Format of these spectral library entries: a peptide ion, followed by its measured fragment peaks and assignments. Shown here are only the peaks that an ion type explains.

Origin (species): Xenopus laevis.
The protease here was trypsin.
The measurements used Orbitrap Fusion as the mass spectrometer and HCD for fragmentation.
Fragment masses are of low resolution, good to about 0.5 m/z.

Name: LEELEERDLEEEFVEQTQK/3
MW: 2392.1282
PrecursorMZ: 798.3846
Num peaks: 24
120.19 210 imm F
129.01 398 y1-H2O
147.10 270 y1
215.11 999 a2
243.16 671 b2
354.17 142 b3-H2O
372.16 235 b3
376.19 274 y3
486.30 151 y4-H2O
504.22 199 y4
633.30 513 y5
634.35 272 y5 isotope
715.37 240 y6-NH3 or a6
732.38 401 y6
879.36 186 y7
890.63 277 y14(2+)
955.00 172 y15(2+)
991.51 202 y8-NH3
1009.48 277 b16(2+)
1011.64 360 y16(2+)
1067.49 450 y17-H2O(2+) or y17-NH3(2+)
1137.52 163 y9
1140.76 526 y18(2+)
1256.52 172 b10
ID confidence: very strong

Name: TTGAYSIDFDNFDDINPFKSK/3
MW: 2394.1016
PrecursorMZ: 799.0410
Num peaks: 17
129.05 745 y1-H2O
136.03 999 imm Y
175.10 819 a2
203.06 527 b2
234.15 514 y2
260.06 451 b3
331.17 345 b4
362.20 250 y3
606.31 896 y5
607.35 345 y5 isotope
720.43 357 y6 or y12(2+)
833.68 409 y7
834.49 283 y7 isotope
851.64 636 y14(2+)
1033.39 280 y17(2+)
1068.74 284 y18(2+)
1097.51 284 y19(2+)
ID confidence: very strong

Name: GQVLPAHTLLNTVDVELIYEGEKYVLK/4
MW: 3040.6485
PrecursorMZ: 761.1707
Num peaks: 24
129.06 337 y1-H2O
147.11 153 y1
169.00 450 b2-NH3
186.10 999 b2
260.21 117 y2
268.16 65 b3-NH3
285.13 419 b3
398.29 69 b4
621.53 125 y10(2+)
633.29 114 y5-NH3 or y16(3+)
742.29 123 y12(2+)
826.48 130 y21(3+)
836.37 195 y7
849.67 219 y14(2+)
899.17 100 y15(2+)
965.48 156 y8
1006.66 96 y17(2+)
1128.59 514 y9
1129.57 351 y9 isotope
1170.35 104 y20(2+)
1241.65 240 y10
1242.67 229 y10 isotope
1354.67 119 y11
1355.74 115 y11 isotope
ID confidence: very strong

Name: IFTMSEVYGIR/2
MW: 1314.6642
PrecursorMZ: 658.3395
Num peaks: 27
120.18 167 imm F
136.15 89 imm Y
157.07 74 y1-H2O
175.11 153 y1
233.15 754 a2
261.10 316 b2
344.18 90 b3-H2O
345.17 162 y3
362.26 156 b3
491.26 41 y4-NH3
508.30 133 y4
519.22 95 y9-H2O(2+)
590.36 103 y5-NH3
607.38 204 y5
736.38 220 y6
737.40 75 y6 isotope
823.41 649 y7
824.38 314 y7 isotope
954.37 382 y8
955.34 169 y8 isotope
1011.43 70 b9-NH3
1055.46 999 y9
1056.47 555 y9 isotope
1184.57 57 y10-H2O
1185.75 47 y10-H2O isotope
1202.46 221 y10
1203.58 143 y10 isotope
ID confidence: very strong